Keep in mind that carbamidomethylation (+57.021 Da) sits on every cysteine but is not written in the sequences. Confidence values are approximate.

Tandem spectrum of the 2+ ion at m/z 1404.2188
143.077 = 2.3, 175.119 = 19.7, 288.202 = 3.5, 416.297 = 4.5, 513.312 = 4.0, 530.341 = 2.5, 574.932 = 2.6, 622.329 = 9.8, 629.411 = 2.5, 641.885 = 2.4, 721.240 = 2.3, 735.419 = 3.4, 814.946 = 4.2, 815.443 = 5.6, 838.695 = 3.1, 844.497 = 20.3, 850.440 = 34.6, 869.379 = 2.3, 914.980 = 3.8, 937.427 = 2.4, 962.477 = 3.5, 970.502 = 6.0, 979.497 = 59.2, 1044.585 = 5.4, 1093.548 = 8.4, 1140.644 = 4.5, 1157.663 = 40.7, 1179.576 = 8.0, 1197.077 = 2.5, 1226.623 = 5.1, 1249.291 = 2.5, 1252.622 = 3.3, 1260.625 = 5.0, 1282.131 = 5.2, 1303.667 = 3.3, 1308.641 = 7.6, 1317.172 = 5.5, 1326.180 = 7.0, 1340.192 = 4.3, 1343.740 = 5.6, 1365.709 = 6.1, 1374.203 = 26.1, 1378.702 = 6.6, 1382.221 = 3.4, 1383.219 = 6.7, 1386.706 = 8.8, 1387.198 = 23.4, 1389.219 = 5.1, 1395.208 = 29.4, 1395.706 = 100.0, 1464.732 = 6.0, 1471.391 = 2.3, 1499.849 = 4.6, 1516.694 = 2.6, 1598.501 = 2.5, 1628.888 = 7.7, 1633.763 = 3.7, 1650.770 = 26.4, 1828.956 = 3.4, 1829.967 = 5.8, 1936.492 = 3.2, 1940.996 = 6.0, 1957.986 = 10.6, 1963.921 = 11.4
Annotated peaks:
175.12 y1
288.20 y2
416.30 y3
530.34 y4
629.41 y5
844.50 y7
1044.59 y9
1157.66 y10
1343.74 y12
1499.85 y13
1628.89 y14
814.95 y14²⁺
1828.96 y16
914.98 y16²⁺
1957.99 y17
1093.55 y19²⁺
1226.62 y21²⁺
1340.19 y23²⁺
622.33 b5
735.42 b6
850.44 b7
979.50 b8
1179.58 b10
1464.73 b12
1650.77 b14
1963.92 b17
1260.63 b22²⁺
1317.17 b23²⁺
513.31 y4-NH3
1140.64 y10-NH3
1941.00 y17-NH3
970.50 y17-H2O²⁺
1282.13 y22-NH3²⁺
1633.76 b14-NH3
1308.64 b23-NH3²⁺
1395.21 precursor-H2O²⁺
1395.71 precursor-NH3²⁺
815.44 y14²⁺ M+1
1829.97 y16 M+1
Leading candidate: KVQHELDEAEERADIAESQVNKLR
Probability: 99%
Molecular formula: C117H195N37O43 | Precursor mass error: +0.7 ppm | Intensity explained: 79% | Backbone bonds with an ion: 17 of 23 | Residues whose order the peaks leave open: V2-Q3, H4-E5, A9-E10, A13-D14, A16-E17, S18-Q19

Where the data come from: Sample source (organism): Homo sapiens. Recorded for this sample: clinical group: histologically normal; time: fetal; material: heart; extract: basic reversed-phase peptide fractionation; method: basic reversed-phase fractionation, LTQ Orbitrap Elite; fraction: 06. The proteins were cleaved with trypsin. The peptide ions were fragmented by HCD.